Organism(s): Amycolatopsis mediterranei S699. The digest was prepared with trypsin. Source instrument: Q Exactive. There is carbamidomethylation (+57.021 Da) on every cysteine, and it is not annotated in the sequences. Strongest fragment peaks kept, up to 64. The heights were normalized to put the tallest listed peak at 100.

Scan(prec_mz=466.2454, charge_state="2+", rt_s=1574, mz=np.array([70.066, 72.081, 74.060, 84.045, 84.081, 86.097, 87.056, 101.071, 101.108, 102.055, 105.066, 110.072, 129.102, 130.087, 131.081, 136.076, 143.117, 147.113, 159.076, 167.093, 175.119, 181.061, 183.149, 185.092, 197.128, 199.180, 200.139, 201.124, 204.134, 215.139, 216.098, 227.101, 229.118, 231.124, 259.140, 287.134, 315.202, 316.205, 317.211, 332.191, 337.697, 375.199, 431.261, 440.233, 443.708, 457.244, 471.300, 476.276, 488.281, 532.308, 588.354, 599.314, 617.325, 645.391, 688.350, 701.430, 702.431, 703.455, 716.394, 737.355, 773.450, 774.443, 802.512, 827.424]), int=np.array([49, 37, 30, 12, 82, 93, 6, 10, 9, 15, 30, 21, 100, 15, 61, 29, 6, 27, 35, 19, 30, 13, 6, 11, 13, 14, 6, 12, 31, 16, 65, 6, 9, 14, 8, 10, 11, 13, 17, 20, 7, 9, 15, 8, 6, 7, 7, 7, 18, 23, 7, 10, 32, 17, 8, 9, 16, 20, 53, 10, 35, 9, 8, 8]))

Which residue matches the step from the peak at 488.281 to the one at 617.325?
Gap: 129.044 | Match: glutamate (E) | Residue mass: 129.043

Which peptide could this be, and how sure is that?
SQVELAER (0.99)

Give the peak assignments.
- 72.081: imm(V)
- 84.045: imm(E-H2O)
- 86.097: imm(L/I)
- 101.071: imm(Q)
- 102.055: imm(E)
- 175.119: y1
- 216.098: b2
- 287.134: y2-NH3
- 375.199: y3
- 457.244: prec-H2O++
- 488.281: y4
- 599.314: y5-H2O
- 617.325: y5
- 716.394: y6
- 827.424: y7-NH3

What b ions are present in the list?
b2.

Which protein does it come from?
alanine--glyoxylate transaminase (RAM_00975, A0A9R0NQC7), residues 85 to 92.

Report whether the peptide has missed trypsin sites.
None.